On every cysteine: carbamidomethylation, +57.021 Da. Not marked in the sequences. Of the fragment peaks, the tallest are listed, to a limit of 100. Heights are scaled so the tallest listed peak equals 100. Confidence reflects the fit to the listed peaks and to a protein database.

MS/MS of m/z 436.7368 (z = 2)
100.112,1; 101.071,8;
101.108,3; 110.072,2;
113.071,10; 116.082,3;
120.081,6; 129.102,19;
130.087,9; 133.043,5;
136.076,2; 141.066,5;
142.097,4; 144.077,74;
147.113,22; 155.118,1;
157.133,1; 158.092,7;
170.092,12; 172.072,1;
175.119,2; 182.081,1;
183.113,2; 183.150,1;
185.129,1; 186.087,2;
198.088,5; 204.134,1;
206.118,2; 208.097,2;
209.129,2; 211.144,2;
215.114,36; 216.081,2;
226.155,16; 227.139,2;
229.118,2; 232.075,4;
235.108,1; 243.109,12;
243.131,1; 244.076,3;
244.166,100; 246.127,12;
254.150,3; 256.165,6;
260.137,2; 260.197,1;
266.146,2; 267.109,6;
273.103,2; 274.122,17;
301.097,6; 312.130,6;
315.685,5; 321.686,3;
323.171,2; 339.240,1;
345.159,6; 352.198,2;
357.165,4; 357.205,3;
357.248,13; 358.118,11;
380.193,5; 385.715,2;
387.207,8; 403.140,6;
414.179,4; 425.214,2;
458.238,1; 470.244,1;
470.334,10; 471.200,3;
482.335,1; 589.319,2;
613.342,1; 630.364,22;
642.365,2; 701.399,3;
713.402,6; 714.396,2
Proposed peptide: GNACIPLK (near certain, 99%)
Precursor error: +0.5 ppm
Bond coverage: 6 of 7
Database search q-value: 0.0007
Species: Pteropus alecto
Assignments: 147.11 [y1], 260.20 [y2], 357.25 [y3], 470.33 [y4], 630.36 [y5], 315.69 [y5^2+], 701.40 [y6], 172.07 [b2], 243.11 [b3], 403.14 [b4], 129.10 [y1-H2O], 130.09 [y1-NH3], 339.24 [y3-H2O], 613.34 [y5-NH3], 144.08 [a2], 215.11 [a3], 345.16 [int ACI], 101.11 [imm. K], 133.04 [imm. C(cam)]

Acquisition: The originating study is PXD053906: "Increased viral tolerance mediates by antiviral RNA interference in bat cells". The material is from Pteropus alecto. Recorded for this sample: strain: PaKi (bat kidney cell line); material: cell lysate immunoprecipitate; treatment: Sindbis virus (SINV-GFP) infection; dose: MOI 0.5; time: 24 h post infection; extract: IgG control pull-down. The enzyme used for digestion was trypsin. MS instrument: Q Exactive HF | fragmentation: HCD.